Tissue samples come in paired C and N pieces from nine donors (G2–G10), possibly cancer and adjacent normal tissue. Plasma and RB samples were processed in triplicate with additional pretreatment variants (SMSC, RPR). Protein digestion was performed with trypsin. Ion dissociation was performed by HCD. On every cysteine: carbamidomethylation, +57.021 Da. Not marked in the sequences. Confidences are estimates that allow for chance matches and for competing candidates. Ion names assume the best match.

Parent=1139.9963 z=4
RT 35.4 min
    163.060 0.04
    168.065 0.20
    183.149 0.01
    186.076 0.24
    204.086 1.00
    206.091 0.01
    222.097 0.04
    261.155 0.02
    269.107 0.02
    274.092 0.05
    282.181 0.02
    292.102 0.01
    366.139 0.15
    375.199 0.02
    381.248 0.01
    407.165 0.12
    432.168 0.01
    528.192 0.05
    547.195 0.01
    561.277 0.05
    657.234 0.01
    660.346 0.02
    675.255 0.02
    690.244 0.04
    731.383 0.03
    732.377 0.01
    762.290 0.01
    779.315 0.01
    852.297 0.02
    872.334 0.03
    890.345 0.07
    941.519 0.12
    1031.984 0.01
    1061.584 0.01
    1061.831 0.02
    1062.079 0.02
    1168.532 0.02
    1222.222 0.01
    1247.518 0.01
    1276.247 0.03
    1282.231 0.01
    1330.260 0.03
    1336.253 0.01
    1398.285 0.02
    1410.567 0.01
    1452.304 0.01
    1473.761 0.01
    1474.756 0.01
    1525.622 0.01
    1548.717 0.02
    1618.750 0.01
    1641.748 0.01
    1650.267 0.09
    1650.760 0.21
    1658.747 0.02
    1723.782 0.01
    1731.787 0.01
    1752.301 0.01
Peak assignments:
261.155 y3 +GGK
375.199 y4 +N
561.277 y5 +W
660.346 y6 +V
731.383 y7 +A
941.519 y9 +PI
1473.761 y14
269.107 b2 +MH
432.168 b3 +Y
547.195 b4 +D
675.255 b5 +Q
762.290 b6 +S
890.345 b7 +Q
1247.518 b10 +PPY
1410.567 b11 +Y
872.334 b7-H2O
168.065 HexNAc-2H2O
186.076 HexNAc-H2O
204.086 HexNAc
366.139 HexHexNAc
528.192 Hex2HexNAc
1222.222 Y3(3+)
1276.247 Y4(3+)
1330.260 Y5(3+)
1548.717 Y0(2+)
1650.267 Y1(2+)
282.181 internal-PIA
381.248 internal-VPIA
1474.756 y14 M+1
1650.760 Y1(2+) M+1
Call: MHYDQSQPPYYNVTAM[Oxidation]NVPIAVWNGGK plus an N-glycan near 1461 Da; its composition is open
Posterior probability: 90%
Alternatives: n/a
Observed mass: 4555.956 Da